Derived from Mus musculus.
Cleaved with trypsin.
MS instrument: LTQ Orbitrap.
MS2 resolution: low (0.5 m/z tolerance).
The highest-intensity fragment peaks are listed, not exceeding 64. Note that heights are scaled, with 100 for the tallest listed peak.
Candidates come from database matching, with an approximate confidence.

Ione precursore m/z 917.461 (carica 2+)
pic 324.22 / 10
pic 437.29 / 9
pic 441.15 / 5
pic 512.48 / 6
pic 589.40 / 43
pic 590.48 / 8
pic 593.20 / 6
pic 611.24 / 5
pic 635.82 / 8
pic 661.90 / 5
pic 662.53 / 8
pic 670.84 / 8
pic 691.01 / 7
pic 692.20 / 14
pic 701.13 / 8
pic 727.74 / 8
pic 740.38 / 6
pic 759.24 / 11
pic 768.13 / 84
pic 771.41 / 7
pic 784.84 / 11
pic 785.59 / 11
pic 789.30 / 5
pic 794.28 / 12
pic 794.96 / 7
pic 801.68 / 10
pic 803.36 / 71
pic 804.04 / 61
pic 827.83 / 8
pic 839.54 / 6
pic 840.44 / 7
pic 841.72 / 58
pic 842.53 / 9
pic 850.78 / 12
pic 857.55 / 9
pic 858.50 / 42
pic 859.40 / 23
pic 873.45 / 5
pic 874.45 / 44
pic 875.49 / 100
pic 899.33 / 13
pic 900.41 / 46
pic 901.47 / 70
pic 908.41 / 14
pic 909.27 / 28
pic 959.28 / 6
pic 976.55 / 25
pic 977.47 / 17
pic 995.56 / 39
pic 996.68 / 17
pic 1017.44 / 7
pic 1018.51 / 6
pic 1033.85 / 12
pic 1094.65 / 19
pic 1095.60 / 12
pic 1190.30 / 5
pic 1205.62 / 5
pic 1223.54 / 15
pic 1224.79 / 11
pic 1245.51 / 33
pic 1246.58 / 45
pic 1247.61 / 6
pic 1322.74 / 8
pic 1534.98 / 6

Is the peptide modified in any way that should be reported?
Yep: a heavy SILAC label on K16.

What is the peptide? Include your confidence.
* VEAPDVEVHGPDWHLK[+6.0201], very strong

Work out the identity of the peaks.
768.13 y13(2+)
803.36 y14(2+)
841.72 b15(2+)
589.40 y4
858.50 y7
995.56 y8
1245.51 b12
909.27 p-NH3(2+)
976.55 b9
859.40 y7 M+1
1094.65 y9
996.68 y8 M+1
977.47 b9 M+1
1223.54 y10
908.41 p-H2O(2+)
1095.60 y9 M+1
784.84 b14(2+)
1322.74 y11
590.48 y4 M+1
840.44 y7-H2O
740.38 b7
839.54 b8
593.20 b6-H2O
661.90 y11(2+)
611.24 b6
1205.62 y10-H2O

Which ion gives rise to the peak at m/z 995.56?
The peak at m/z 995.56 is the ion y8, which here means the last 8 residues (HGPDWHLK), charge 1+.

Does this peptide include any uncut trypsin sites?
No missed cleavages.

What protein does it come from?
AHNAK nucleoprotein (Ahnak, E9Q616), residues 1613 to 1628.